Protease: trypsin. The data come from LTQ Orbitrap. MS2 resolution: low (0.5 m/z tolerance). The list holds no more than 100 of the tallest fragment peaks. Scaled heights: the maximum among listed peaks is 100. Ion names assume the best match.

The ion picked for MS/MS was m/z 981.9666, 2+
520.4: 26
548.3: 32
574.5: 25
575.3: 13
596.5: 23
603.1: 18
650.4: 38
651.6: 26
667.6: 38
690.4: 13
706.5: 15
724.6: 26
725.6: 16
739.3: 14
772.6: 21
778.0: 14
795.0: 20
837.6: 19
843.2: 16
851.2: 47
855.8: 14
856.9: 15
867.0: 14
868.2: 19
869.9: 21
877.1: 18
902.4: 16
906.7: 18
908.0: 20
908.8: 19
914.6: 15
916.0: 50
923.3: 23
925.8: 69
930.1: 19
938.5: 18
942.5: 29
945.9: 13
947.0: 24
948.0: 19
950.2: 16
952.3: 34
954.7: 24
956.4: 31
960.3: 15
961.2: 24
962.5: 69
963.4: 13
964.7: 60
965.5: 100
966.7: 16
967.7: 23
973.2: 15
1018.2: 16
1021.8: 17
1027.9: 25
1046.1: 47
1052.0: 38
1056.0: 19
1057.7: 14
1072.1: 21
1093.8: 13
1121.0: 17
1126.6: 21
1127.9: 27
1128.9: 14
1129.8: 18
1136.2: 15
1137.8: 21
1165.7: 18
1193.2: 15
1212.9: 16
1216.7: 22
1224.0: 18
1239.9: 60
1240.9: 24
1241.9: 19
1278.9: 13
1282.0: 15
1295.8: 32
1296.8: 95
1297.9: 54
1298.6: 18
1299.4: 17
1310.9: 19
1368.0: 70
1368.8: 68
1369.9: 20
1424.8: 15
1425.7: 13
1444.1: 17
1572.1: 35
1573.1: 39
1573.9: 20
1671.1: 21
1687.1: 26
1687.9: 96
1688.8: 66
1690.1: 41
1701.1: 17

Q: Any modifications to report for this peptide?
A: Modifications to report: none.

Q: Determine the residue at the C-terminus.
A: D, aspartate.

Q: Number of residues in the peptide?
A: 16 residues in total.

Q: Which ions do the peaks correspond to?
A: {"y14": 1687.9, "y11": 1296.8, "b11": 1368.0, "y14 M+1": 1688.8, "b10": 1239.9, "y11 M+1": 1297.9, "b14^2+": 851.2, "b13 M+1": 1573.1, "b5": 667.6, "b13": 1572.1, "b4": 520.4, "y6": 724.6, "b10 M+1": 1240.9, "y5": 596.5, "y7": 837.6, "y12": 1444.1, "b14": 1701.1, "p-H2O^2+": 973.2, "b12": 1424.8, "b12 M+1": 1425.7}

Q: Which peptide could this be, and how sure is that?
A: FKPFFPYQALQGFEED
How sure: 99%

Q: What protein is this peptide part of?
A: PDZ domain-containing protein 8 (Pdzd8, B9EJ80), residues 291 to 306.

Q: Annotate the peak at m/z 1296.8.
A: What appears at m/z 1296.8 is y11, namely the last 11 residues (PYQALQGFEED), charge 1+.

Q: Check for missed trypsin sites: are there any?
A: No.

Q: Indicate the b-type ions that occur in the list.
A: b4, b5, b10, b11, b12, b13 and b14.